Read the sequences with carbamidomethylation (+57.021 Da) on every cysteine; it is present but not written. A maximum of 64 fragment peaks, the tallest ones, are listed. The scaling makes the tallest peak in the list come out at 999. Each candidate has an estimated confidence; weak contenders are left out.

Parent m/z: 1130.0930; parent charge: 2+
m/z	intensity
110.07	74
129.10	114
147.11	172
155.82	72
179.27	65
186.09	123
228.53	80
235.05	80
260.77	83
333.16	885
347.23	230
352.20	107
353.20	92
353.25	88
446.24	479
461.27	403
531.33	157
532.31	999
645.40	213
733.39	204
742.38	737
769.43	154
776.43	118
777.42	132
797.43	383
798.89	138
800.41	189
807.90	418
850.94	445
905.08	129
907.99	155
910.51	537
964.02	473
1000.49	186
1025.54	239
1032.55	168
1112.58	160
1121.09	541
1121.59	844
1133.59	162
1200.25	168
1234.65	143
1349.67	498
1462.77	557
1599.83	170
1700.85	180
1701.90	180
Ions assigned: 147.11 = y1 +K, 347.23 = y3 +SL, 461.27 = y4 +N, 532.31 = y5 +A, 645.40 = y6 +I, 776.43 = y7 +M, 1032.55 = y9 +QQ, 1133.59 = y10 +T, 1234.65 = y11 +T, 1349.67 = y12 +D, 1462.77 = y13 +L, 1599.83 = y14 +H, 800.41 = y14(2+), 1700.85 = y15 +T, 850.94 = y15(2+), 964.02 = y17(2+) +LL, 333.16 = b3 +FGQ, 446.24 = b4 +L, 797.43 = b7 +LTH, 910.51 = b8 +L, 1025.54 = b9 +D, 742.38 = b13(2+), 807.90 = b14(2+) +M, 1000.49 = b18(2+), 129.10 = y1-18, 733.39 = b13-18(2+), 798.89 = b14-18(2+), 769.43 = a7, 1121.09 = parent-18(2+), 1121.59 = parent-17(2+), 186.09 = internal GQ, 110.07 = H immonium
Possible identities: {"FGQLLTHLDTTQQMIANSLK": "99%"}
Molecular formula: C99H163N27O31S
Calculated mass: 2258.1729 Da
Mass error: -0.6 ppm
Backbone bonds with an ion: 16 of 19
Organism: Homo sapiens
Stretches of unproven order: F1-Q3

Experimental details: Organism of origin: Homo sapiens. Fragmentation was carried out by HCD.